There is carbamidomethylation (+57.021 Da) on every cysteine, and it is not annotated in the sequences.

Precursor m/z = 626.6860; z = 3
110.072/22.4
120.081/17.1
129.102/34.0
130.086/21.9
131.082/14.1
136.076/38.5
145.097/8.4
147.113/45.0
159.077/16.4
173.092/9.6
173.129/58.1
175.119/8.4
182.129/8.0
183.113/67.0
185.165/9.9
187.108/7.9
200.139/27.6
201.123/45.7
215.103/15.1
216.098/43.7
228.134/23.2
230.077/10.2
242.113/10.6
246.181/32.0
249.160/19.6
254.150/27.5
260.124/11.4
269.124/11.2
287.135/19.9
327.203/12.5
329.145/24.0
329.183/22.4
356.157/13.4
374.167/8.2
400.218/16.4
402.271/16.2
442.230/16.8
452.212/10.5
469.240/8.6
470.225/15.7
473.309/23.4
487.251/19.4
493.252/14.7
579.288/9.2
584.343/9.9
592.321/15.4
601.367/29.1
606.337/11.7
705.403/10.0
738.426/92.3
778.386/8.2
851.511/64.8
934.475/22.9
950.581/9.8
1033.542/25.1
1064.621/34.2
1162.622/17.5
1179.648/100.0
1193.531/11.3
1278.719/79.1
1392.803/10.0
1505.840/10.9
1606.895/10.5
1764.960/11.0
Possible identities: {"ISATNLVDNVIHQAGVVK": "firm, 99%"}
Molecular formula: C82H140N24O26 | Monoisotopic mass: 1877.0371 Da | Precursor mass error: -0.5 ppm | Matched intensity: 82% | Cleavages seen: 17 of 17 | Neutral mass: 1877.036 Da | Residues whose order the peaks leave open: none
Fragment matches: {"y1": 147.11, "y2": 246.18, "y3^2": 173.13, "y4": 402.27, "y5": 473.31, "y6": 601.37, "y7": 738.43, "y8": 851.51, "y9": 950.58, "y10": 1064.62, "y11": 1179.65, "y12": 1278.72, "y14": 1505.84, "y15": 1606.90, "y17": 1764.96, "b2": 201.12, "b5": 487.25, "y1-H2O": 129.10, "y1-NH3": 130.09, "y6-NH3": 584.34, "y11-NH3": 1162.62, "b2-H2O": 183.11, "b3-H2O": 254.15, "b5-H2O": 469.24, "b5-NH3": 470.23, "int(SA-CO)": 131.08, "int(AT-CO)": 145.10, "int(SA)": 159.08, "int(AT)": 173.09, "int(VD-CO)": 187.11, "int(NL-CO)": 200.14, "int(VD)": 215.10, "int(TN)": 216.10, "int(NL)": 228.13, "int(DN)": 230.08, "int(SAT-H2O)": 242.11, "int(SAT)": 260.12, "int(ATN-H2O)": 269.12, "int(ATN)": 287.14, "int(NLV)": 327.20, "int(VDN)": 329.15, "int(TNL)": 329.18, "int(SATN)": 374.17, "int(ATNL)": 400.22, "int(NLVD)": 442.23, "immonium H": 110.07}

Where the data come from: Species listed for the study: Spodoptera frugiperda and Trichoplusia ni. The sample: strain: Sf21; material: cells; extract: tryptic peptides, high pH reversed-phase prefractionated; method: MaxQuant Andromeda peak list, HCD FTMS. Enzyme used for proteolysis: trypsin. Fragments with a clear isotope pattern were recalculated as singly charged ions.